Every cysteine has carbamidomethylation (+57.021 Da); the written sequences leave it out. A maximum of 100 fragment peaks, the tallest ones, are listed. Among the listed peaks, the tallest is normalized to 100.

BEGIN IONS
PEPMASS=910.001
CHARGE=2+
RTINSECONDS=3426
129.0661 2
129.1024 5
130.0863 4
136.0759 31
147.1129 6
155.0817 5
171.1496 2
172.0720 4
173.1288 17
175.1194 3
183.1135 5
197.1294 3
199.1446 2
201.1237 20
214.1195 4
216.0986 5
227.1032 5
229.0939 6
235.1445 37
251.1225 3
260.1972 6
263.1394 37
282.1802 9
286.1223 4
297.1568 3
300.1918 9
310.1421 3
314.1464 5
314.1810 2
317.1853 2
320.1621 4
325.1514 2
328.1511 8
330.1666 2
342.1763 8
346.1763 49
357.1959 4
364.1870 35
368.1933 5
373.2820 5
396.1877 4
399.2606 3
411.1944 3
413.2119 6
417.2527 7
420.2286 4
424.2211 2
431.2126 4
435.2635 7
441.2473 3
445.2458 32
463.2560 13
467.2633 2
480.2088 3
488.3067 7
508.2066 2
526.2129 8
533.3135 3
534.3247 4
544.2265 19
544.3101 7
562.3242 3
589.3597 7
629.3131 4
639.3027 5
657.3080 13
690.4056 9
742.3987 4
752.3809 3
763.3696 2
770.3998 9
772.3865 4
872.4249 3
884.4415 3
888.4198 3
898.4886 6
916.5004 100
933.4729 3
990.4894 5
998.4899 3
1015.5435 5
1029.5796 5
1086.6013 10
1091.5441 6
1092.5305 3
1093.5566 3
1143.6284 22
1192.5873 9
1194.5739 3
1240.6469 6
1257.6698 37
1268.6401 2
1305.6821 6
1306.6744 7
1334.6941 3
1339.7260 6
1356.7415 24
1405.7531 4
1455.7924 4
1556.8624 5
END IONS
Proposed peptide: YVTVVNGGIPETTDLLK
Estimated confidence: near certain
PTMs: none | Theoretical neutral mass: 1817.9775 Da
Assigned peaks: y8 = 916.5004 | b3-H2O = 346.1763 | b2 = 263.1394 | y12 = 1257.6698 | a2 = 235.1445 | b3 = 364.1870 | b4-H2O = 445.2458 | imm Y = 136.0759 | y13 = 1356.7415 | y11 = 1143.6284 | VT internal = 201.1237 | PETTD internal = 544.2265 | VT-CO internal = 173.1288 | PETTDL internal = 657.3080 | b4 = 463.2560 | y10 = 1086.6013 | VTV internal = 300.1918 | VTV-H2O internal = 282.1802 | y6 = 690.4056 | PET internal = 328.1511 | NGGI internal = 342.1763 | y5 = 589.3597 | y4 = 488.3067 | a4 = 435.2635 | b5-H2O = 544.3101 | y12-NH3 = 1240.6469 | y1 = 147.1129 | NGG internal = 229.0939 | y8-H2O = 898.4886 | y2 = 260.1972 | y15 = 1556.8624 | y3 = 373.2820 | y1-H2O = 129.1024 | VT-H2O internal = 183.1135 | PE internal = 227.1032 | y9 = 1029.5796 | NG internal = 172.0720 | VN internal = 214.1195 | TTDL internal = 431.2126 | y1-NH3 = 130.0863 | b5 = 562.3242 | PET-H2O internal = 310.1421 | VTVV internal = 399.2606 | TDL internal = 330.1666 | VV internal = 199.1446 | VV-CO internal = 171.1496
Probably co-isolated: AGANVVLTTGGIDDLCLK (2+), giving b2 = 129.0661 | b4 = 314.1464 | b5 = 413.2119 | y3 = 420.2286 | y4 = 533.3135 | y6 = 763.3696 | y8 = 933.4729 | y9 = 990.4894 | y10 = 1091.5441 | y11 = 1192.5873 | y12 = 1305.6821

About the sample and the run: Cleavage enzyme: trypsin. Fragmentation technique: HCD.